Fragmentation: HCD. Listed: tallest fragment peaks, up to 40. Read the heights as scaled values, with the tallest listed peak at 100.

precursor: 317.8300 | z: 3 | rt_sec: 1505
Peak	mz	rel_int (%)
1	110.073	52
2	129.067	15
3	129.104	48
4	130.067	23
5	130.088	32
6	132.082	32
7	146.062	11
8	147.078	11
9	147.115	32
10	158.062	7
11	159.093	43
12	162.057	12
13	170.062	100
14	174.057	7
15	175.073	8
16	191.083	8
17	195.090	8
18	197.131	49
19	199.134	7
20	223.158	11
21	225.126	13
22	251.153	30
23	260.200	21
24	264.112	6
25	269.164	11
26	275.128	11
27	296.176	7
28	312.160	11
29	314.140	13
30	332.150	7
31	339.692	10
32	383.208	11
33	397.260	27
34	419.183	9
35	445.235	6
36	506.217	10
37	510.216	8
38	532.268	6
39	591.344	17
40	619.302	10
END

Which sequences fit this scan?
WSSGHHLK
Estimated probability: 90%

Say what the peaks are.
110.073 [immonium H] | 129.104 [y1-H2O+] | 130.088 [y1-NH3+] | 147.115 [y1+] | 159.093 [immonium W] | 199.134 [y3++] | 260.200 [y2+] | 296.176 [y5++] | 312.160 [parent-NH3+++] | 332.150 [GHH internal] | 339.692 [y6++] | 383.208 [y7++] | 397.260 [y3+] | 419.183 [SGHH internal] | 445.235 [GHHL internal] | 591.344 [y5+]

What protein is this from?
WD repeat-containing protein 55 (WDR55, Q9H6Y2), residues 78 to 85.